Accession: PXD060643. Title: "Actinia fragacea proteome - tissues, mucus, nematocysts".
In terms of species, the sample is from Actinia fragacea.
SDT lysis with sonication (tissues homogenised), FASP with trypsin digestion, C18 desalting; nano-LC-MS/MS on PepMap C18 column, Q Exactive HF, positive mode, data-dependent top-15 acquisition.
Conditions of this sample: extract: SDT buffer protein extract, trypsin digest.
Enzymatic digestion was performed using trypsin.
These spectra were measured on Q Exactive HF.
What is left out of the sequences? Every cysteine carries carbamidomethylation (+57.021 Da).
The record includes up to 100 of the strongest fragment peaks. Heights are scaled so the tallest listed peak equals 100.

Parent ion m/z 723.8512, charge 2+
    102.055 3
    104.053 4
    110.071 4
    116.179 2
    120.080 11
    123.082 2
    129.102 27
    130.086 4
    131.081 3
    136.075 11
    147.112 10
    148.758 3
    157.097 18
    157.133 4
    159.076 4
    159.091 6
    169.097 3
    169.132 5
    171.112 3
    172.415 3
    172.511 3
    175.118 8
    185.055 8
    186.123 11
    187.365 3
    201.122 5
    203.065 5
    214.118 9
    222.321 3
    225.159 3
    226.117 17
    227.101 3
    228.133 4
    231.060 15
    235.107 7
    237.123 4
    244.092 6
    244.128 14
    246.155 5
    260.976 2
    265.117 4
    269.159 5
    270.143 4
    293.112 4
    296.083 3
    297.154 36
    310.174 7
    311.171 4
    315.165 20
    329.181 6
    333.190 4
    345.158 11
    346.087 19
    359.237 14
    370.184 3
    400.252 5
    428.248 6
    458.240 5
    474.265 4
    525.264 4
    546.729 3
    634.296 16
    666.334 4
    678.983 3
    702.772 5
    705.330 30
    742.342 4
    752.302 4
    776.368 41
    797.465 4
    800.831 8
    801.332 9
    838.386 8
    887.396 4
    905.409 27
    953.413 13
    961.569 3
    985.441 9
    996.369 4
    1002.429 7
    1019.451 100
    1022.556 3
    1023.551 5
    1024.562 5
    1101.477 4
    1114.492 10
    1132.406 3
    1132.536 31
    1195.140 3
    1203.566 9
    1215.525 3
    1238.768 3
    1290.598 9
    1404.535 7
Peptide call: GVSAINEAACDIAR (prob. 99%)
Mods: only the fixed ones | Chemical formula: C58H99N19O22S | Precursor mass error: -3.8 ppm | Intensity explained: 57% | Bonds covered: 12 of 13 | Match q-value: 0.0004
Ion assignments: imm(E) at 102.055, a2 at 129.102, internal SA-CO at 131.081, b2 at 157.097, internal SA at 159.076, y1 at 175.118, b3-H2O at 226.117, internal IN at 228.133, internal NE at 244.092, b3 at 244.128, y2 at 246.155, b4-H2O at 297.154, b4 at 315.165, y3 at 359.237, a5 at 400.252, b5 at 428.248, y4 at 474.265, b6-NH3 at 525.264, y5 at 634.296, y6 at 705.330, y7 at 776.368, y8-H2O at 887.396, y8 at 905.409, y9-NH3 at 1002.429, y9 at 1019.451, y10 at 1132.536, y11 at 1203.566, y12 at 1290.598